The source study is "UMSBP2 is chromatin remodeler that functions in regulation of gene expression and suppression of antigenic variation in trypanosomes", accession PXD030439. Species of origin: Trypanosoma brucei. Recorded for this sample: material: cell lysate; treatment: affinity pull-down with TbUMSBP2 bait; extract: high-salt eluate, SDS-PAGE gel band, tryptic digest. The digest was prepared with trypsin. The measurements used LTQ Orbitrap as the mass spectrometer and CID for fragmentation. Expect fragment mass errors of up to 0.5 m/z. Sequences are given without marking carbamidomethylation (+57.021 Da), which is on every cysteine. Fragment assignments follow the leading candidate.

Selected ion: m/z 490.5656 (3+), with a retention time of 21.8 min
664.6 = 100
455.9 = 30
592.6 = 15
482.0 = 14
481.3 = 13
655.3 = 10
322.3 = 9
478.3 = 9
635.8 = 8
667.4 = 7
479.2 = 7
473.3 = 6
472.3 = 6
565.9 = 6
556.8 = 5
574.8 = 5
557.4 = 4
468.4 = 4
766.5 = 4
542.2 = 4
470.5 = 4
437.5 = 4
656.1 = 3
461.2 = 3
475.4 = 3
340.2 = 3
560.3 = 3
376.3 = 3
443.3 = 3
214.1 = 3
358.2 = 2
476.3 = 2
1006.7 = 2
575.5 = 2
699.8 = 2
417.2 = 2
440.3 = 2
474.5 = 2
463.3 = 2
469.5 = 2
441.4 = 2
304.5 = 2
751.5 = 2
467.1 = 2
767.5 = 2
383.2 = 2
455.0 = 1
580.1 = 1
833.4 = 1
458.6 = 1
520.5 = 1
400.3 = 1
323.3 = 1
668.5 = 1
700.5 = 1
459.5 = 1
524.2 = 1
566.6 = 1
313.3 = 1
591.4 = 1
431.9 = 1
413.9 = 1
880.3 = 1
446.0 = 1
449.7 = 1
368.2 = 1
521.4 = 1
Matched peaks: {"322.3": "y2 +FR", "455.9": "y7^2", "556.8": "y9^2 +SD", "592.6": "y10^2 +A", "635.8": "y11^2 +S", "664.6": "y12^2 +G", "699.8": "y13^2 +A", "358.2": "b5", "560.3": "b7 +SD", "574.8": "b12^2", "655.3": "y12-H2O^2", "340.2": "b5-H2O", "542.2": "b7-H2O", "565.9": "b12-H2O^2"}
Likeliest peptide: AAGSASDYRGPDFR, probability 99%
PTMs: none | Explained intensity: 57% | Backbone bonds with an ion: 7 of 13 | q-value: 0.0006 | Order taken from the database: S6-D7, Y8-D12, F13-R14